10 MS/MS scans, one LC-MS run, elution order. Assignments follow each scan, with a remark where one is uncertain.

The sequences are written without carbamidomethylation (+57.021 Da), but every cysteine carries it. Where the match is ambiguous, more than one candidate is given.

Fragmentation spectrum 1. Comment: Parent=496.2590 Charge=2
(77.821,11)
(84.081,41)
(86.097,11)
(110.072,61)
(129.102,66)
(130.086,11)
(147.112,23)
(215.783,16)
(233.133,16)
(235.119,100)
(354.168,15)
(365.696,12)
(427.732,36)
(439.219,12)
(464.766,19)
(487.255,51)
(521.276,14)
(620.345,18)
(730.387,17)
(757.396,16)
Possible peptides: none found

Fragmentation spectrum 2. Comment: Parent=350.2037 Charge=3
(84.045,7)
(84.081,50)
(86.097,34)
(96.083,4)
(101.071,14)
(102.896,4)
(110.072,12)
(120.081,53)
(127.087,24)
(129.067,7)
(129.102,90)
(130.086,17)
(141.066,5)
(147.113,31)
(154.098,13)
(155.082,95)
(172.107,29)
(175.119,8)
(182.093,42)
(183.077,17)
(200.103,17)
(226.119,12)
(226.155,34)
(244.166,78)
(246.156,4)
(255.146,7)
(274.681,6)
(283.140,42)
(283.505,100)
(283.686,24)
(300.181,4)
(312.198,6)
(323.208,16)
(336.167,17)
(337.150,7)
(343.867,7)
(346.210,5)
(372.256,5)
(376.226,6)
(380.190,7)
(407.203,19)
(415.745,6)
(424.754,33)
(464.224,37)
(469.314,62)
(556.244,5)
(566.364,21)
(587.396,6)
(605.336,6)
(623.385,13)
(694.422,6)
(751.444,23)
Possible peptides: {"KPCPPKPPK": 0.75, "none of these": 0.25}
Fragment assignments: y1 at 147.11, y2 at 244.17, y4 at 469.31, y5 at 566.36, y5++ at 283.69, b2 at 226.16, y1-H2O at 129.10, y1-NH3 at 130.09, y3-H2O at 323.21, K-NH3 immonium at 84.08

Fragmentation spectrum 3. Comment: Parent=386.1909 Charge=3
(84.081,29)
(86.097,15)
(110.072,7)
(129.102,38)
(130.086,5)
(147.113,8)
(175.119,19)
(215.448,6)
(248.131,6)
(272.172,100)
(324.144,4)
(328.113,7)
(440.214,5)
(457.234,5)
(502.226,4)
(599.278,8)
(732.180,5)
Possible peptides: no peptide assigned

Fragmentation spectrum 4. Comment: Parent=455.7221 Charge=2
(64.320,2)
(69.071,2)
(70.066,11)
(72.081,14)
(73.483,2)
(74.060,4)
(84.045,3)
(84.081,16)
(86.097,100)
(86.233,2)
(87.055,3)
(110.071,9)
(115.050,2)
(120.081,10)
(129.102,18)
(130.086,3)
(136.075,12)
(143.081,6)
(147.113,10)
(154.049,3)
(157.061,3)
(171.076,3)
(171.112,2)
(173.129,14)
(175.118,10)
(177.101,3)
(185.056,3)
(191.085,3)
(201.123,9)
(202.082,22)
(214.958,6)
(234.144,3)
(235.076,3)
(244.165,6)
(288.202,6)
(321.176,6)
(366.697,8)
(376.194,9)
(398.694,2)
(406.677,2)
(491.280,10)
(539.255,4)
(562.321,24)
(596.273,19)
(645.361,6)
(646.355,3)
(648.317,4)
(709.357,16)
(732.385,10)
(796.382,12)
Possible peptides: not identified

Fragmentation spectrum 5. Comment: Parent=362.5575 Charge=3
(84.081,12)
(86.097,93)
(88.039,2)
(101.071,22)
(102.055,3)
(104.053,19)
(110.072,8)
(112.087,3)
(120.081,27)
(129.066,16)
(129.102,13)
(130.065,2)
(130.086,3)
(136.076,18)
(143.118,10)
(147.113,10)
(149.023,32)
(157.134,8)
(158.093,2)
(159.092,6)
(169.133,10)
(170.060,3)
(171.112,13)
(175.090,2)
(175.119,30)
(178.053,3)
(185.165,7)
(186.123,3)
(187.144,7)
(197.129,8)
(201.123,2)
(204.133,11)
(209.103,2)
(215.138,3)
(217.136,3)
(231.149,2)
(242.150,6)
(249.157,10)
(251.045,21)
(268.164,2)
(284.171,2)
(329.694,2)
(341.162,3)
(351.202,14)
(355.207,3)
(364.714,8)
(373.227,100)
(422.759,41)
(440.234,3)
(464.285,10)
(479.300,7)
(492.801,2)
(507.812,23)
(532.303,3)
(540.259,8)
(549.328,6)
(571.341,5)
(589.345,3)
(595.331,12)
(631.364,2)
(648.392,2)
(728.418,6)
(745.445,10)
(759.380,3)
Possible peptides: {"AGIVPVAFRR": 0.98}
Formula: C50H84N16O11
Monoisotopic mass: 1084.6505 Da
Error: +0.1 ppm
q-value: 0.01
Residues the ladder does not order: A7-R9
Fragment assignments: y1 at 175.12, y4 at 549.33, y5 at 648.39, y6 at 745.45, y6++ at 373.23, y7++ at 422.76, y8++ at 479.30, y9++ at 507.81, b2 at 129.07, b3 at 242.15, y1-NH3 at 158.09, y4-NH3 at 532.30, y5-NH3 at 631.36, y6-NH3 at 728.42, y6-NH3++ at 364.71, a2 at 101.07, int. GI-CO at 143.12, int. VP-CO at 169.13, int. GI at 171.11, int. VP at 197.13, int. PVA at 268.16, L/I immonium at 86.10, R-NH3 immonium at 112.09, F immonium at 120.08

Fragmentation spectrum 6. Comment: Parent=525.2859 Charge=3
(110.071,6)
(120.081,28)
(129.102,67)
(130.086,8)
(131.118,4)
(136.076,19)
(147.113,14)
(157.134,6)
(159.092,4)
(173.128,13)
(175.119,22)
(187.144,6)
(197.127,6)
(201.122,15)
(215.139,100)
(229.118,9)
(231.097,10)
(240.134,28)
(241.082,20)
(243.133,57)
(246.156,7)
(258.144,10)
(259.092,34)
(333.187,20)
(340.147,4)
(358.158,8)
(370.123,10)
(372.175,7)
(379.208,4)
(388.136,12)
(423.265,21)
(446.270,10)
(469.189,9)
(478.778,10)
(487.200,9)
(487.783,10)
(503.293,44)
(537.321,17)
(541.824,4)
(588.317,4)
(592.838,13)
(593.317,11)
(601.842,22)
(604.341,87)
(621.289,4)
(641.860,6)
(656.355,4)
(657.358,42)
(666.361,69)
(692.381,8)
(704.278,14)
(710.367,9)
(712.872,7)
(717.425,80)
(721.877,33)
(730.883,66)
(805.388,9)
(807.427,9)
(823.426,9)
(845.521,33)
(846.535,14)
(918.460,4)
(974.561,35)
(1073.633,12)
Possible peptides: {"LEEEVIAMKERAR": 0.85, "none of these": 0.15}
Formula: C66H116N20O22S
Monoisotopic mass: 1572.8294 Da
Error: +4.1 ppm
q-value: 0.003
Residues the ladder does not order: I6-R11
Fragment assignments: y1 at 175.12, y2 at 246.16, y8 at 974.56, y8++ at 487.78, y9 at 1073.63, y9++ at 537.32, y10++ at 601.84, y11++ at 666.36, y12++ at 730.88, b2 at 243.13, b3 at 372.18, y8-H2O++ at 478.78, y10-H2O++ at 592.84, y10-NH3++ at 593.32, y11-H2O++ at 657.36, y12-H2O++ at 721.88, a2 at 215.14, int. EV-CO at 201.12, int. EV at 229.12, int. EE-CO at 231.10, int. KE-H2O at 240.13, int. EE-H2O at 241.08, int. KE at 258.14, int. EE at 259.09, int. EEE-H2O at 370.12, int. EEE at 388.14

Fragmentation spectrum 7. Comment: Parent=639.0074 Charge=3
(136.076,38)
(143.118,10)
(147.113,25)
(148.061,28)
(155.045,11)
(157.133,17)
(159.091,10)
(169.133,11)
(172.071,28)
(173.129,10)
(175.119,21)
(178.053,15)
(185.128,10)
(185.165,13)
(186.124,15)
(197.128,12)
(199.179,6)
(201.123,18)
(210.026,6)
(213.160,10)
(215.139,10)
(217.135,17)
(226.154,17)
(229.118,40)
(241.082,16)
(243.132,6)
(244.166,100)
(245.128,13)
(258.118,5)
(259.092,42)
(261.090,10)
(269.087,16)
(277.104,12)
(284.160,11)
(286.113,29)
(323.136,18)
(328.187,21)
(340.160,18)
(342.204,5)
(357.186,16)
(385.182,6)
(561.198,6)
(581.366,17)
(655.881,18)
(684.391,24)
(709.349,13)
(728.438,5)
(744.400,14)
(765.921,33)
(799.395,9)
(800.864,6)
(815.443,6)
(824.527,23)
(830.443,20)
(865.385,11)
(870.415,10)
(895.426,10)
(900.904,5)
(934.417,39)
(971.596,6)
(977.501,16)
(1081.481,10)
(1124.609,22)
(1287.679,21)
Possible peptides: {"GNNVYGPNQFPEKLIPK": 0.99}
Formula: C88H135N23O25
Monoisotopic mass: 1913.9999 Da
Error: +0.2 ppm
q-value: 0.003
Residues the ladder does not order: G1-N2, P7-Q9, P11-I15
Fragment assignments: y1 at 147.11, y2 at 244.17, y7 at 824.53, y8 at 971.60, y11++ at 655.88, y12++ at 684.39, y13++ at 765.92, y14++ at 815.44, b2 at 172.07, b3 at 286.11, b4 at 385.18, y2-H2O at 226.15, b2-NH3 at 155.05, b3-NH3 at 269.09, a3 at 258.12, a4 at 357.19, int. PNQ at 340.16, int. PEKLI at 581.37, Y immonium at 136.08

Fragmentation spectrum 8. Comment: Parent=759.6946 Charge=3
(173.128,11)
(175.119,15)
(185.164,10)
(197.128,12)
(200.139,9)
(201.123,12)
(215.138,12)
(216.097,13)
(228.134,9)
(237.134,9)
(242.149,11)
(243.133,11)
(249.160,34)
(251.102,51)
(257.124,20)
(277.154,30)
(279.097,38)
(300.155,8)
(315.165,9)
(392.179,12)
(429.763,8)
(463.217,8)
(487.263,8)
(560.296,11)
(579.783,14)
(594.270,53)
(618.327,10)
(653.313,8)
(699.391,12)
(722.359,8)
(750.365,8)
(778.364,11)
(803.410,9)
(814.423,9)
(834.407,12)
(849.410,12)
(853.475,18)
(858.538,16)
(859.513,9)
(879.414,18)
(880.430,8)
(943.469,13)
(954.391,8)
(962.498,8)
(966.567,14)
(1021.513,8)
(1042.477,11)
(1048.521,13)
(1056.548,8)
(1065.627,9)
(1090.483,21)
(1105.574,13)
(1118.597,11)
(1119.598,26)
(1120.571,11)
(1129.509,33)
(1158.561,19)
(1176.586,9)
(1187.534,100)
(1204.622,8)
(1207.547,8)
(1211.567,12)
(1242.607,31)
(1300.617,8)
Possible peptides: unknown

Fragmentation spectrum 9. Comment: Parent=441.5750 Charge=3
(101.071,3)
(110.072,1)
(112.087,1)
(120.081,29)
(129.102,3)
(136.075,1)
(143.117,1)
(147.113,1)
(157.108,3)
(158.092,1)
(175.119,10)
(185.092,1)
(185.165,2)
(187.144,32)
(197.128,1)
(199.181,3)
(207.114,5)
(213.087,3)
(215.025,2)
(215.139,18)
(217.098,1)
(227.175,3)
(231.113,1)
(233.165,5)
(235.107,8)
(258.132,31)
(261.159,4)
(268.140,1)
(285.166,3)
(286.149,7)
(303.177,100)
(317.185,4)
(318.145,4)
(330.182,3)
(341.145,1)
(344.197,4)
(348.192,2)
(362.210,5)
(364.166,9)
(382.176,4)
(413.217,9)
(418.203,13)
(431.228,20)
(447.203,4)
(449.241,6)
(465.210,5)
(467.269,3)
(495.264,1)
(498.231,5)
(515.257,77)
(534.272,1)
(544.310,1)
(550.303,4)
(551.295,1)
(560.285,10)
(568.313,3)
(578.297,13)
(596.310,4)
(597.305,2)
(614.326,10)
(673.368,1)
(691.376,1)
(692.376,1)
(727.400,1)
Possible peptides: no confident match

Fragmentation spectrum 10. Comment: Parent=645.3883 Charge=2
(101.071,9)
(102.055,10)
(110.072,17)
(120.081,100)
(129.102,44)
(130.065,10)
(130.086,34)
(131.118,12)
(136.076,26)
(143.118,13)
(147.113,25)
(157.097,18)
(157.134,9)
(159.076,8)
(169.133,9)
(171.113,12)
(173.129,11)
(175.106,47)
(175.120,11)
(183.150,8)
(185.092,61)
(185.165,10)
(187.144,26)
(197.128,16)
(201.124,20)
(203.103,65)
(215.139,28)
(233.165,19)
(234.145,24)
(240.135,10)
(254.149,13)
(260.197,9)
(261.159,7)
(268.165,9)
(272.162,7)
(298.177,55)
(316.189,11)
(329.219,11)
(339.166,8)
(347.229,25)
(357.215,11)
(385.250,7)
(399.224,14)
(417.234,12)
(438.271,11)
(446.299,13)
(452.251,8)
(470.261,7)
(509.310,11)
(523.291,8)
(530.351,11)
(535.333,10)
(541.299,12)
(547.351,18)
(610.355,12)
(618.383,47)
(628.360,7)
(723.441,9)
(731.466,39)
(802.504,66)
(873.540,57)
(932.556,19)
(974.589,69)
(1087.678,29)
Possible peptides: unassigned

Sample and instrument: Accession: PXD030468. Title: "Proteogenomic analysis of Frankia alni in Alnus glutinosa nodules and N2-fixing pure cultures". Experimental condition: organism: Frankia alni; strain: ACN14a. Protein digestion was performed with trypsin. Measured on Q Exactive HF.